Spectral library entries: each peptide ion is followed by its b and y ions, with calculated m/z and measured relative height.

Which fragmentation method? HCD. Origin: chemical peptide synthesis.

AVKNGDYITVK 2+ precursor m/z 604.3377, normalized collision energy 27
147.1128 15 y1
171.1128 8 b2
246.1812 8 y2
299.2078 4 b3
347.2289 13 y3
413.2507 8 b4
460.3130 3 y4
481.7507 3 b9^2
519.2849 100 y9^2
568.8192 16 y10^2
585.2991 4 b6
623.3763 11 y5
738.4033 2 y6
748.3624 3 b7
795.4247 26 y7
861.4465 5 b8
909.4677 73 y8
962.4942 4 b9
1037.5626 32 y9
1061.5626 5 b10

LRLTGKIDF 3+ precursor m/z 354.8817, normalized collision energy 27
166.0863 100 y1
270.1924 38 b2
281.1132 12 y2
383.2765 19 b3
391.7660 8 b7^2
449.2794 43 b8^2
475.2769 19 y8^2
541.3456 6 b5
579.3137 26 y5
669.4406 20 b6

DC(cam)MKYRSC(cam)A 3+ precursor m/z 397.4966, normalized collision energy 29
276.0649 65 b2
392.6922 23 y6^2
427.6860 28 b6^2
458.2124 100 y7^2
471.2020 18 b7^2
493.2188 17 y4
538.2277 53 y8^2
551.2173 23 b8^2
656.2820 99 y5
784.3770 34 y6

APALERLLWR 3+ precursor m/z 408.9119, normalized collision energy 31
169.0972 6 b2
175.1190 7 y1
240.1343 1 b3
294.1868 2 y4^2
361.1983 3 y2
372.2374 5 y5^2
436.7587 5 y6^2
474.2823 2 y3
493.3007 28 y7^2
528.8193 100 y8^2
577.3456 28 y9^2
587.3664 3 y4